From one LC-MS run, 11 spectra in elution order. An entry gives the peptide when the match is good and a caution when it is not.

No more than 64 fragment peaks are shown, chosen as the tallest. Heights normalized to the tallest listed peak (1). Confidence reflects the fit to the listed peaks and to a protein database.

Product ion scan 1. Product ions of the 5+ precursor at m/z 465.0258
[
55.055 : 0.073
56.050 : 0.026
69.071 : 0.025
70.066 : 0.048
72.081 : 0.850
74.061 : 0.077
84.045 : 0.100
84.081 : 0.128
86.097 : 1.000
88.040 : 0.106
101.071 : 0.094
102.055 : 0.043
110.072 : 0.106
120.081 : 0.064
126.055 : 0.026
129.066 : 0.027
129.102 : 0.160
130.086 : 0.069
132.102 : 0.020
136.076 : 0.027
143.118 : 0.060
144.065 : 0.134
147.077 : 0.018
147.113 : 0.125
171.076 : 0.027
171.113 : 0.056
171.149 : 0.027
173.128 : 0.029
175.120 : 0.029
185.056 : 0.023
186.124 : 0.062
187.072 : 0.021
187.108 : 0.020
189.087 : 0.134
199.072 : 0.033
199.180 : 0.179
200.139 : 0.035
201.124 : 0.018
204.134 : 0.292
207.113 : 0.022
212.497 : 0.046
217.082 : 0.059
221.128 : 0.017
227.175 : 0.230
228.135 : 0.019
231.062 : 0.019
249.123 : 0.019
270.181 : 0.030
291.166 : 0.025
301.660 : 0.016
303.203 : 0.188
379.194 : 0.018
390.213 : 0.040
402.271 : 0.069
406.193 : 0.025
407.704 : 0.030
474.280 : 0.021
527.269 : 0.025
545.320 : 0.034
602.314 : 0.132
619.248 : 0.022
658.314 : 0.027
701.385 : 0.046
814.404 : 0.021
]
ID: DTDDATHSHQFHQVEGLVVGK selected as M+1
Estimated probability: 0.90
Not ruled out: none
Calculated monoisotopic mass: 2319.0880 Da; Observed mass: 2320.093 Da (M+1 peak)
Interpreted peaks: 147.113 = y1 | 74.061 = y1^2+ | 204.134 = y2 | 303.203 = y3 | 402.271 = y4 | 217.082 = b2 | 129.102 = y1-18 | 130.086 = y1-17 | 186.124 = y2-18 | 187.108 = y2-17 | 199.072 = b2-18 | 619.248 = b11-18^2+ | 88.040 = a1 | 189.087 = a2 | 143.118 = int(GL-28) | 171.113 = int(GL) | 187.072 = int(DA) | 200.139 = int(QV-28) | 228.135 = int(QV) | 231.062 = int(DD) | 270.181 = int(GLV) | 72.081 = imm V | 84.045 = imm E-18 | 84.081 = imm K-17 | 86.097 = imm L/I | 101.071 = imm Q | 102.055 = imm E | 110.072 = imm H | 120.081 = imm F

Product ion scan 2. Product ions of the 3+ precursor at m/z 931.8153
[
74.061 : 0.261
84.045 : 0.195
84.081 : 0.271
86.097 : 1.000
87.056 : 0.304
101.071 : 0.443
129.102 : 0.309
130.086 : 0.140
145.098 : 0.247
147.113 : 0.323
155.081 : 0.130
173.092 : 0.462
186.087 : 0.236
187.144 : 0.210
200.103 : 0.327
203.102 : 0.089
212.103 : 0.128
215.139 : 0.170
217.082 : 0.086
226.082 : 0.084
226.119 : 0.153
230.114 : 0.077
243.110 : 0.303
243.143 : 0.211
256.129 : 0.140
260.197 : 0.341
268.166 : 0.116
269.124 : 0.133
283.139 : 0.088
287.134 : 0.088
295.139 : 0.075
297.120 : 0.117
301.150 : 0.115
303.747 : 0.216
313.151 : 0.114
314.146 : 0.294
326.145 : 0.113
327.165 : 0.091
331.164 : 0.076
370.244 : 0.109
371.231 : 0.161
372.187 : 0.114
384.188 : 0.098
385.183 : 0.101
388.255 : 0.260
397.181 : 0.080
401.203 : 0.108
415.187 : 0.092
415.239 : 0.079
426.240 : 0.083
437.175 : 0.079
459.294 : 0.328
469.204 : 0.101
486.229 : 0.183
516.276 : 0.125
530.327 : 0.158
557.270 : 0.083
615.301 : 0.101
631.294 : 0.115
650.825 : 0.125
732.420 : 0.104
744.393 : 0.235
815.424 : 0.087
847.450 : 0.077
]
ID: ATNKTDIATAQNAGTATLTTDTTAAQLK selected as M+1
Estimated probability: 0.99
Not ruled out: none
Calculated monoisotopic mass: 2791.4199 Da; Observed mass: 2792.424 Da (M+1 peak)
Interpreted peaks: 147.113 = y1 | 74.061 = y1^2+ | 260.197 = y2 | 388.255 = y3 | 459.294 = y4 | 530.327 = y5 | 732.420 = y7 | 847.450 = y8 | 173.092 = b2 | 287.134 = b3 | 516.276 = b5 | 631.294 = b6 | 744.393 = b7 | 815.424 = b8 | 615.301 = b12^2+ | 650.825 = b13^2+ | 129.102 = y1-18 | 130.086 = y1-17 | 370.244 = y3-18 | 371.231 = y3-17 | 155.081 = b2-18 | 269.124 = b3-18 | 145.098 = a2 | 186.087 = int(NA) | 187.144 = int(TL-28) | 200.103 = int(AQ) | 203.102 = int(TT) | 212.103 = int(AGT-18) | 215.139 = int(TL) | 217.082 = int(TD) | 230.114 = int(AGT) | 243.110 = int(QN) | 243.143 = int(NK) | 283.139 = int(TAQ-18) | 301.150 = int(TAQ) | 314.146 = int(AQN) | 372.187 = int(ATAQ) | 385.183 = int(AQNA) | 401.203 = int(TDIA) | 84.045 = imm Q-17 | 84.081 = imm K-17 | 86.097 = imm L/I | 87.056 = imm N | 101.071 = imm Q

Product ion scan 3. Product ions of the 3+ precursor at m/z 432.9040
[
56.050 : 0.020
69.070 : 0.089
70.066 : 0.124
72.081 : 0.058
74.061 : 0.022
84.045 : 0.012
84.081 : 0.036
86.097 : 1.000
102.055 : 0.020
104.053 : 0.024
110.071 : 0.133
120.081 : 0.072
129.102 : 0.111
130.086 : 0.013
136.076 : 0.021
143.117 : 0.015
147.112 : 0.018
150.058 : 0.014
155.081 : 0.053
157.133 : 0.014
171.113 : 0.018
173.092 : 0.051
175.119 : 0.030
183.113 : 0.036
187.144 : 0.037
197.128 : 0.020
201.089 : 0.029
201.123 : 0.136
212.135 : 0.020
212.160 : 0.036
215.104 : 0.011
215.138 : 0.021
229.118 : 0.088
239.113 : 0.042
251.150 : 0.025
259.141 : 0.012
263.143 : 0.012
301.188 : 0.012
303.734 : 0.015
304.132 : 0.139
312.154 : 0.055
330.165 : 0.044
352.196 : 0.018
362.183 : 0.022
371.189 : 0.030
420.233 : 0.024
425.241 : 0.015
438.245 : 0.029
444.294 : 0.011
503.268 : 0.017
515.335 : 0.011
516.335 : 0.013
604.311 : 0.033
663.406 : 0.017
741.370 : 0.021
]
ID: IDLTLHTAKPGM
Estimated probability: 0.98
Not ruled out: none
Calculated monoisotopic mass: 1295.6908 Da; Observed mass: 1295.690 Da
Interpreted peaks: 150.058 = y1 | 304.132 = y3 | 503.268 = y5 | 604.311 = y6 | 741.370 = y7 | 371.189 = y7^2+ | 229.118 = b2 | 362.183 = y7-18^2+ | 425.241 = b4-18 | 201.123 = a2 | 155.081 = int(PG) | 173.092 = int(TA) | 187.144 = int(LT-28) | 197.128 = int(LT-18) | 215.138 = int(LT) | 239.113 = int(HT) | 251.150 = int(LH) | 301.188 = int(TAK) | 312.154 = int(DLT-18) | 330.165 = int(DLT) | 352.196 = int(TLH) | 438.245 = int(HTAK) | 70.066 = imm P | 74.061 = imm T | 84.081 = imm K-17 | 86.097 = imm L/I | 104.053 = imm M | 110.071 = imm H

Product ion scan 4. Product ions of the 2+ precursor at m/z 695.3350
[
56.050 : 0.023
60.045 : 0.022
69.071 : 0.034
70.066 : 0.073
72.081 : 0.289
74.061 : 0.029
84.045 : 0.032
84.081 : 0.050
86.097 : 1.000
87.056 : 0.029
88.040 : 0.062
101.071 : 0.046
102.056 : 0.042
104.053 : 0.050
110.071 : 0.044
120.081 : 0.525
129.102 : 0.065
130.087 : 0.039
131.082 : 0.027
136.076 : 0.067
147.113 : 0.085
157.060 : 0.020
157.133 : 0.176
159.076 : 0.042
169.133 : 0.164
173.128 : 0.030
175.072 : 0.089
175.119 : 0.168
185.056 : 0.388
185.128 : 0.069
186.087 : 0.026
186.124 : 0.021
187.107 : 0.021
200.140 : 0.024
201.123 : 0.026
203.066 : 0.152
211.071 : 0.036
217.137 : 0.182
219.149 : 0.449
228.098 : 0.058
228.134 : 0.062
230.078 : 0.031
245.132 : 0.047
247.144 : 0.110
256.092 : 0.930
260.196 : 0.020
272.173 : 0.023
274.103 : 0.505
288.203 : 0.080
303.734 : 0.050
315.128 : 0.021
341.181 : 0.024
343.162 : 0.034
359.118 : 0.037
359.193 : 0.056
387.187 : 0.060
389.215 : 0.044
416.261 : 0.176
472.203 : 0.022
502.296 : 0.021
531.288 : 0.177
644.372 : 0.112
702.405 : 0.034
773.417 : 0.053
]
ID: DSAINDEIDQLR selected as M+1
Estimated probability: 0.90
Not ruled out: DSAIN[+0.9840]DEIDQLR (0.05)
The extra dalton could be deamidation or an isotope peak.
Calculated monoisotopic mass: 1387.6579 Da; Observed mass: 1388.655 Da (M+1 peak)
Interpreted peaks (first sequence): 175.119 = y1 | 288.203 = y2 | 416.261 = y3 | 531.288 = y4 | 644.372 = y5 | 773.417 = y6 | 203.066 = b2 | 274.103 = b3 | 387.187 = b4 | 185.056 = b2-18 | 256.092 = b3-18 | 88.040 = a1 | 175.072 = a2 | 359.193 = a4 | 131.082 = int(SA-28) | 157.133 = int(AI-28) | 159.076 = int(SA) | 185.128 = int(AI) | 200.140 = int(IN-28) | 228.134 = int(IN) | 230.078 = int(ND) | 343.162 = int(IND) | 359.118 = int(NDE) | 472.203 = int(INDE) | 60.045 = imm S | 84.045 = imm E-18 | 86.097 = imm L/I | 87.056 = imm N | 101.071 = imm Q | 102.056 = imm E

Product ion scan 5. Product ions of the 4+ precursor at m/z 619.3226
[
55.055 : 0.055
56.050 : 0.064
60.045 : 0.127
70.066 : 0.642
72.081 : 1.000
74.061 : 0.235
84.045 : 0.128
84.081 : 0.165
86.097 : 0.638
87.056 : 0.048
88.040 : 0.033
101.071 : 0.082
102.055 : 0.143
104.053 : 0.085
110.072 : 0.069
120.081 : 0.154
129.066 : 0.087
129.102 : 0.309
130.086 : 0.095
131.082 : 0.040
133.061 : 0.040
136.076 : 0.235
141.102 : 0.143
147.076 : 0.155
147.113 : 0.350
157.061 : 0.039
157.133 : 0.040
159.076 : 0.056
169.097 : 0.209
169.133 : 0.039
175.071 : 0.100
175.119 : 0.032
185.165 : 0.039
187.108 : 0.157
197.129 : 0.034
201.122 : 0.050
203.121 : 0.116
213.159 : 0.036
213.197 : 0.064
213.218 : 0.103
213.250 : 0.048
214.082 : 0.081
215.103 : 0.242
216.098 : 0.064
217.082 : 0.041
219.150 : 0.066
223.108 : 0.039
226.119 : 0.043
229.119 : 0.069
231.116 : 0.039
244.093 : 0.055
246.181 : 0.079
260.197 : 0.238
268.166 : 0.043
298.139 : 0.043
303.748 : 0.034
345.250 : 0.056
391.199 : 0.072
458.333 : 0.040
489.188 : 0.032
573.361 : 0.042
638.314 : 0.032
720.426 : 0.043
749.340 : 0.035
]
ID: unidentified
Observed mass: 2473.261 Da

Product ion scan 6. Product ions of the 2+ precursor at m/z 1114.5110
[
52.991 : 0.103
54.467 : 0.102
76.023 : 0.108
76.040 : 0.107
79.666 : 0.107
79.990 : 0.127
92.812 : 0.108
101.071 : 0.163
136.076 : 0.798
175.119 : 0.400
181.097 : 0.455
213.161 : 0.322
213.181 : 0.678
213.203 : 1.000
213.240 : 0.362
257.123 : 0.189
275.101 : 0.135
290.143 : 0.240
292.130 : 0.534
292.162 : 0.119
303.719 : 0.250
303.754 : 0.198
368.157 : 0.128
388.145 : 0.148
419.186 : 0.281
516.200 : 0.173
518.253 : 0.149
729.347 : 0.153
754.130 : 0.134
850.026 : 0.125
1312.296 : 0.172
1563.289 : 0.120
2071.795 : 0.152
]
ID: YQSGDQQQWLLSGAM[+15.9949]VEDR selected as M+1
Estimated probability: 0.80
Not ruled out: none
Observed mass: 2227.007 Da (M+1 peak)
Interpreted peaks: 175.119 = y1 | 290.143 = y2 | 419.186 = y3 | 518.253 = y4 | 292.130 = b2 | 729.347 = y7-64 | 275.101 = b2-17 | 388.145 = int(QSGD) | 101.071 = imm Q | 136.076 = imm Y

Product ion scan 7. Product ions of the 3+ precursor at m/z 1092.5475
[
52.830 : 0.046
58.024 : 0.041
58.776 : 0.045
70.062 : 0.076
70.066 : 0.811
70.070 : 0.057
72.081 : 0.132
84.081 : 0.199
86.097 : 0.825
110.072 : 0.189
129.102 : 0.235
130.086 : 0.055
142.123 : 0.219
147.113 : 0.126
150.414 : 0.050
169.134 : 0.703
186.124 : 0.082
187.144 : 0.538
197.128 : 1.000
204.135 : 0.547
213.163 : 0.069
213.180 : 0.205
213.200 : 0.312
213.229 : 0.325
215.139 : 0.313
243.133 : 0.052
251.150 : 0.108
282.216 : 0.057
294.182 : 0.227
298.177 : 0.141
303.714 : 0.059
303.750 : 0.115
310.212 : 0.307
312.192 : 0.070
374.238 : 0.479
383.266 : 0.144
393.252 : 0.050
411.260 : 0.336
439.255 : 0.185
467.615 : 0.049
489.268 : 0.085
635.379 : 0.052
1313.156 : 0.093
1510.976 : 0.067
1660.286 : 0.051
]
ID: ITPVIEGGDIDKEAYSGEGVHINSGFVDGLGK selected as M+2
Estimated probability: 0.55
Not ruled out: none
Observed mass: 3274.621 Da (M+2 peak)
Interpreted peaks: 147.113 = y1 | 204.135 = y2 | 374.238 = y4 | 489.268 = y5 | 215.139 = b2 | 312.192 = b3 | 411.260 = b4 | 129.102 = y1-18 | 130.086 = y1-17 | 186.124 = y2-18 | 197.128 = b2-18 | 294.182 = b3-18 | 393.252 = b4-18 | 635.379 = b6-18 | 187.144 = a2 | 383.266 = a4 | 243.133 = int(IE) | 251.150 = int(HI) | 298.177 = int(TPV) | 310.212 = int(PVI) | 439.255 = int(PVIE) | 70.066 = imm P | 72.081 = imm V | 84.081 = imm K-17 | 86.097 = imm L/I | 110.072 = imm H

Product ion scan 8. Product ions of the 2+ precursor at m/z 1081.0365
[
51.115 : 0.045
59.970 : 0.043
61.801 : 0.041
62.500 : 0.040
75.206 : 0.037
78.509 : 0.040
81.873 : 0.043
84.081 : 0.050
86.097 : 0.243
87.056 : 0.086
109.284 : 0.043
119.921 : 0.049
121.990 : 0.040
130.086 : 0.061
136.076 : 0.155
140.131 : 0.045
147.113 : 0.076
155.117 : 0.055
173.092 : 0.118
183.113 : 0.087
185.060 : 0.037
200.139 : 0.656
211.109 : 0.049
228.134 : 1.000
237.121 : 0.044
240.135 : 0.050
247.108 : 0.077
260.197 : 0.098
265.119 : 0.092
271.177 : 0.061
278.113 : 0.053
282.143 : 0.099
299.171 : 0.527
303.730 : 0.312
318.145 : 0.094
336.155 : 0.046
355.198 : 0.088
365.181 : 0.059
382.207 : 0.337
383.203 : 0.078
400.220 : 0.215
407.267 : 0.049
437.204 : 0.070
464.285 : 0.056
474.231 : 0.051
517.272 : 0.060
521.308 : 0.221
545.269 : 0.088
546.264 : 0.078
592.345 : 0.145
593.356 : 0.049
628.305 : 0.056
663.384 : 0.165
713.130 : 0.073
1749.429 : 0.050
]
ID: NLATYTAADSFDQVAAGGFIK selected as M+1
Estimated probability: 0.99
Not ruled out: none
Calculated monoisotopic mass: 2159.0535 Da; Observed mass: 2160.058 Da (M+1 peak)
Interpreted peaks: 147.113 = y1 | 260.197 = y2 | 407.267 = y3 | 464.285 = y4 | 521.308 = y5 | 592.345 = y6 | 663.384 = y7 | 228.134 = b2 | 299.171 = b3 | 400.220 = b4 | 130.086 = y1-17 | 211.109 = b2-17 | 282.143 = b3-17 | 382.207 = b4-18 | 545.269 = b5-18 | 87.056 = a1 | 200.139 = a2 | 271.177 = a3 | 173.092 = int(AT) | 237.121 = int(TY-28) | 247.108 = int(TY-18) | 265.119 = int(TY) | 318.145 = int(ATY-18) | 336.155 = int(ATY) | 437.204 = int(ATYT) | 84.081 = imm K-17 | 86.097 = imm L/I | 136.076 = imm Y

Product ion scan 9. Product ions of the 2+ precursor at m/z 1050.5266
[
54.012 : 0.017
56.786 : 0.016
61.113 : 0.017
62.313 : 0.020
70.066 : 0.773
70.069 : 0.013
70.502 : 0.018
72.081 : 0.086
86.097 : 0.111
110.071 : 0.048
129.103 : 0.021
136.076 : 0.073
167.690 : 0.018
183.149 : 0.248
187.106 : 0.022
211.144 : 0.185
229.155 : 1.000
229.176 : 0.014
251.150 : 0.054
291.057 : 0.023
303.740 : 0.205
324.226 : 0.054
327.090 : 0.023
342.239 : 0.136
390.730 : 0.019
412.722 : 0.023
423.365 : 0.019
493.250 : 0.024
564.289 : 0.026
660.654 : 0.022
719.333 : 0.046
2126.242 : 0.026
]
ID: HLGGQAYYESVDNNPILPL
Estimated probability: 0.90
Not ruled out: none
Calculated monoisotopic mass: 2099.0324 Da; Observed mass: 2099.039 Da
Interpreted peaks: 229.155 = y2 | 342.239 = y3 | 251.150 = b2 | 493.250 = b5 | 564.289 = b6 | 211.144 = y2-18 | 324.226 = y3-18 | 187.106 = int(SV) | 70.066 = imm P | 72.081 = imm V | 86.097 = imm L/I | 110.071 = imm H | 136.076 = imm Y

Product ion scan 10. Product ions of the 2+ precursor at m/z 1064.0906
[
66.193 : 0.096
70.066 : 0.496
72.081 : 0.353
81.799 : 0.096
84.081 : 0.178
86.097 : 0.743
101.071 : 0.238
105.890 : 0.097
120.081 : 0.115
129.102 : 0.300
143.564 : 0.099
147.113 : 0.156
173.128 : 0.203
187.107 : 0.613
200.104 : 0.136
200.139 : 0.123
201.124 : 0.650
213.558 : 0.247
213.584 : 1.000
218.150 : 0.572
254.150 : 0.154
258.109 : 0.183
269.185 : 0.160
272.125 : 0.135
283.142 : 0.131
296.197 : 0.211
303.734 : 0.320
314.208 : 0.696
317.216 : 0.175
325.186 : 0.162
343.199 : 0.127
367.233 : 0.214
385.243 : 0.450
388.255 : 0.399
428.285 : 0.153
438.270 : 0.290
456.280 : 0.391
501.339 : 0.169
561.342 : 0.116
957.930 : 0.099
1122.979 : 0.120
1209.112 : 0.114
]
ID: SLLAAQELTVQDIDQIAVAK selected as M+1
Estimated probability: 0.90
Not ruled out: none
Calculated monoisotopic mass: 2125.1630 Da; Observed mass: 2126.167 Da (M+1 peak)
Interpreted peaks: 147.113 = y1 | 218.150 = y2 | 317.216 = y3 | 388.255 = y4 | 501.339 = y5 | 201.124 = b2 | 314.208 = b3 | 385.243 = b4 | 456.280 = b5 | 129.102 = y1-18 | 200.139 = y2-18 | 296.197 = b3-18 | 367.233 = b4-18 | 438.270 = b5-18 | 173.128 = a2 | 428.285 = a5 | 200.104 = int(AQ) | 258.109 = int(QE) | 72.081 = imm V | 84.081 = imm K-17 | 86.097 = imm L/I | 101.071 = imm Q

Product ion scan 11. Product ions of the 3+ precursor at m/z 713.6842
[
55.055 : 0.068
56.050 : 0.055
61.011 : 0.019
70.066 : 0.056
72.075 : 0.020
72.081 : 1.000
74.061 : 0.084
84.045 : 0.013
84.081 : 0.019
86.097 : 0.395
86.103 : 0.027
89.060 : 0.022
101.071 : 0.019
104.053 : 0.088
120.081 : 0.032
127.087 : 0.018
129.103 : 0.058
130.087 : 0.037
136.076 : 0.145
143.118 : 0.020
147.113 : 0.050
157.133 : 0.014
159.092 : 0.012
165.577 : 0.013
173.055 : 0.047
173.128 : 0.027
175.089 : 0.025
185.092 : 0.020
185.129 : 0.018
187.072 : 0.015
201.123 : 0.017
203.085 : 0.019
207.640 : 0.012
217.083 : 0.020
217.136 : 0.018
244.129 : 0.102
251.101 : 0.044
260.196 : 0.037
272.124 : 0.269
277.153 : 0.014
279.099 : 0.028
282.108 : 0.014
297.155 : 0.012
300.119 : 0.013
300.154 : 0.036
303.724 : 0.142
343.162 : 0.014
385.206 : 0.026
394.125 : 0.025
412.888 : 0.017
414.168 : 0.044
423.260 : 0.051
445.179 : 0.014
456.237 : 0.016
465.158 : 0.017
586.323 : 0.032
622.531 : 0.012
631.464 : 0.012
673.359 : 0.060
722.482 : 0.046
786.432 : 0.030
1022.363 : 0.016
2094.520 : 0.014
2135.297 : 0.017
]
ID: DGVIADYDTTVAMISYYLK selected as M+1
Estimated probability: 0.99
Not ruled out: none
Calculated monoisotopic mass: 2137.0289 Da; Observed mass: 2138.031 Da (M+1 peak)
Interpreted peaks: 147.113 = y1 | 74.061 = y1^2+ | 260.196 = y2 | 423.260 = y3 | 586.323 = y4 | 673.359 = y5 | 786.432 = y6 | 173.055 = b2 | 272.124 = b3 | 385.206 = b4 | 129.103 = y1-18 | 130.087 = y1-17 | 244.129 = a3 | 157.133 = int(IA-28) | 173.128 = int(TV-28) | 175.089 = int(AM-28) | 185.129 = int(IA) | 187.072 = int(AD) | 201.123 = int(TV) | 203.085 = int(AM) | 217.083 = int(DT) | 251.101 = int(SY) | 277.153 = int(YL) | 279.099 = int(DY) | 300.154 = int(IAD) | 394.125 = int(DYD) | 414.168 = int(SYY) | 465.158 = int(ADYD) | 72.081 = imm V | 84.081 = imm K-17 | 86.097 = imm L/I | 104.053 = imm M | 136.076 = imm Y

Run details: Organism of origin: Fructobacillus tropaeoli. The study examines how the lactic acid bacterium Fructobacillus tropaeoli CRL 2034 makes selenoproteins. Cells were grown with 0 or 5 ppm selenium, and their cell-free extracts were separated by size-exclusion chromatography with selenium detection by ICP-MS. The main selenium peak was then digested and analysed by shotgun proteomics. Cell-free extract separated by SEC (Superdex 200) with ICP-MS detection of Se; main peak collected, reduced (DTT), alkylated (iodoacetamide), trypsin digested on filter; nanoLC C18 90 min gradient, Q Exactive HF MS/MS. Protease for the digest: trypsin. Tandem mass spectra were obtained on Q Exactive HF by means of HCD fragmentation.